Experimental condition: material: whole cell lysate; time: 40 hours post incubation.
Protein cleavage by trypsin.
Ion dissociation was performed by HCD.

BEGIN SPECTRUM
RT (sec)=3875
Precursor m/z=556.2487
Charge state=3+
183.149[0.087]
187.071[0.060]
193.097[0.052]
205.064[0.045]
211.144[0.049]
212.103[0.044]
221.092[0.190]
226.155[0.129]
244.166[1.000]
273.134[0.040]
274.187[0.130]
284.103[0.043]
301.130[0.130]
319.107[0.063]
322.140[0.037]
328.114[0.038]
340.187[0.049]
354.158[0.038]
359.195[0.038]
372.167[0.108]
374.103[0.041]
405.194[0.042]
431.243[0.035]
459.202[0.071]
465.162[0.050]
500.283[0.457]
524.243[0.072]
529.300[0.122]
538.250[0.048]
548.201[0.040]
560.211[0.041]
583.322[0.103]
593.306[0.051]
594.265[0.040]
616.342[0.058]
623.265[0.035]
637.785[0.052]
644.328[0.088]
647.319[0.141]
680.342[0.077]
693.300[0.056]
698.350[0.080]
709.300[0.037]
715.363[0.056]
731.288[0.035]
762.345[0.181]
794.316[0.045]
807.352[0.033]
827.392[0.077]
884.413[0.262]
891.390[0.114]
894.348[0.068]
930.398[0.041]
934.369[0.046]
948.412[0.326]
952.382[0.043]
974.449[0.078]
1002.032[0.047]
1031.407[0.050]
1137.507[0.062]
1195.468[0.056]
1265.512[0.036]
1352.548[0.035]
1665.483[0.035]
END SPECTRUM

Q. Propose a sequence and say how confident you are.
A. ASAYHYSGDADGLDPK
Estimated probability: 99%

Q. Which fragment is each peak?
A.
212.10 b3-H2O
226.16 y2-H2O
244.17 y2
322.14 internal SAY
359.20 y3
372.17 internal AYH
459.20 internal SAYH
529.30 y5
637.79 y12 2+
644.33 y6
693.30 b6
715.36 y7
934.37 b9-H2O
952.38 b9
974.45 y10
1137.51 y11
1195.47 b12
Probable co-eluting peptide: YGEDM(+15.99)PEVR, charge 2, m/z 556.24; its peaks: b2 221.09, y2 274.19, b4 465.16, y4 500.28, y5 647.32, y6 762.35, y7 891.39, y8 948.41